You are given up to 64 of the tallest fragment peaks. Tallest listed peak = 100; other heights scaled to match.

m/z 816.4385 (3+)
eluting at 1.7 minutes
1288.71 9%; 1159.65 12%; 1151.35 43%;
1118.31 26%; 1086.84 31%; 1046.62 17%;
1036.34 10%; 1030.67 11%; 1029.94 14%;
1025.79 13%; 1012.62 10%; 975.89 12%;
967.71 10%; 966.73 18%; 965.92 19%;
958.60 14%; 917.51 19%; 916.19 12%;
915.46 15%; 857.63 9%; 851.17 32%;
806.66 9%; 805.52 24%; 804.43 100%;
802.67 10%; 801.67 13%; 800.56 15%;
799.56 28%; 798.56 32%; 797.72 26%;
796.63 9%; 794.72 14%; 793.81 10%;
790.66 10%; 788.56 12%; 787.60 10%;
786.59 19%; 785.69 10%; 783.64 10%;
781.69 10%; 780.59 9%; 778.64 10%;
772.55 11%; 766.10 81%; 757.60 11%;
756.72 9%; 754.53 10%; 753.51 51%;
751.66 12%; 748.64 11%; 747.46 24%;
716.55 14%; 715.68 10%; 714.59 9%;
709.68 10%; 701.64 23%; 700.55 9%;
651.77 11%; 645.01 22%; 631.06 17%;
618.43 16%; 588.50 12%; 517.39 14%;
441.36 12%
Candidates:
1. LVNAVQQDVHAILQ[+0.9840]LGETQIEK | 0.99
Modified residues: deamidation on Q14 | Theoretical neutral mass: 2446.3068 Da | Explained intensity: 54% | Bond coverage: 14 of 21 | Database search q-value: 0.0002 | Observed mass: 2446.294 Da | Stretches of unproven order: L1-V2, N3-A4, V5-Q7, V9-A11, Q19-I20
Identified fragments: 517.39 y4, 588.50 b11^2, 618.43 y5, 645.01 b12^2, 701.64 b13^2, 747.46 y6, 748.64 y6 isotope, 753.51 b7, 754.53 b7 isotope, 766.10 b14^2, 790.66 y14^2, 804.43 y7, 805.52 y7 isotope, 851.17 b16^2, 915.46 b17^2, 917.51 y8, 1025.79 y18^2, 1046.62 y9, 1086.84 b20^2, 1118.31 y20^2, 1151.35 b21^2, 1159.65 y10, 1288.71 b12

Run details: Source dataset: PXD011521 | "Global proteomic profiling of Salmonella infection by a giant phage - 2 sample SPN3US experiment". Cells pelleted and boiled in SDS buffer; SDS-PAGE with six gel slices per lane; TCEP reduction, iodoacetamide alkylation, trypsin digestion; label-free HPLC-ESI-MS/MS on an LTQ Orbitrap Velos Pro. The protease here was trypsin. These spectra were measured on LTQ Orbitrap Velos. The fragment scans are low resolution (about ±0.5 m/z).